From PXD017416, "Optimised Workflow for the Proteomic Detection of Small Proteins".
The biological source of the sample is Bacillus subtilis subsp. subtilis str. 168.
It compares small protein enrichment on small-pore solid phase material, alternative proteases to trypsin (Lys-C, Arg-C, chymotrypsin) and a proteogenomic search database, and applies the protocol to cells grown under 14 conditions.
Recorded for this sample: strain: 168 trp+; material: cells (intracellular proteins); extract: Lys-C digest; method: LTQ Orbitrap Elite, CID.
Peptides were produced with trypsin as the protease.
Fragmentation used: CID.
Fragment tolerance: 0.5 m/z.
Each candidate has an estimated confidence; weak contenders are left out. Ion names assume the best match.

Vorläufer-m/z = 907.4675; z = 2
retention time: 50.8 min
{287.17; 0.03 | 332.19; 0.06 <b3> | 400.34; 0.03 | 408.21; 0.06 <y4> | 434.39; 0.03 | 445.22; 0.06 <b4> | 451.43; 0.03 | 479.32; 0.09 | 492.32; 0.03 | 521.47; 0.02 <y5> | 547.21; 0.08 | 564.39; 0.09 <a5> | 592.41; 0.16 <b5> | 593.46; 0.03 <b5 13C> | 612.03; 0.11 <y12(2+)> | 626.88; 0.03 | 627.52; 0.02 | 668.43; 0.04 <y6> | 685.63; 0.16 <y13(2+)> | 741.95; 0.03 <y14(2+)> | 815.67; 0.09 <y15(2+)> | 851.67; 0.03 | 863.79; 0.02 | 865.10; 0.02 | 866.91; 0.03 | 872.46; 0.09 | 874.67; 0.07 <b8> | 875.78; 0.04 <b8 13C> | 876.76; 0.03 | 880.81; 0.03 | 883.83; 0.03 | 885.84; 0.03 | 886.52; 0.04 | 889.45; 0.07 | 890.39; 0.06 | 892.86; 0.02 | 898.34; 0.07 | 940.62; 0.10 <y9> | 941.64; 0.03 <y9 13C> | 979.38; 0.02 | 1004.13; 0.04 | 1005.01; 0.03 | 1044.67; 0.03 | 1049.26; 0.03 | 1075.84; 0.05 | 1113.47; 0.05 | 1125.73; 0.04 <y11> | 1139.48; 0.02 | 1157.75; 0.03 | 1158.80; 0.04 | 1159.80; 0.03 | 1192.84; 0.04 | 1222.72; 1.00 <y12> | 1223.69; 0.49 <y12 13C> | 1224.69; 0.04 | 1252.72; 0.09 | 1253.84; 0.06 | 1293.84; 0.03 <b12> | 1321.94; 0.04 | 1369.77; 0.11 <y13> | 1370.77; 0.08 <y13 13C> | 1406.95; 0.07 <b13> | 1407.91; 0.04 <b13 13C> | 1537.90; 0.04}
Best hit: IAFLFPGQGSQFIGM[Oxidation]GK
Conf.: 99%
Mods: oxidation on M15 | Precursor mass error: -1.6 ppm | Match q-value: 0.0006 | From protein: Malonyl CoA-acyl carrier protein transacylase (fabD, P71019) | Residues: 4-20 | Species: Bacillus subtilis | Observed mass: 1812.920 Da | Stretches of unproven order: I1-A2, G7-Q8, G9-Q11, G14-K17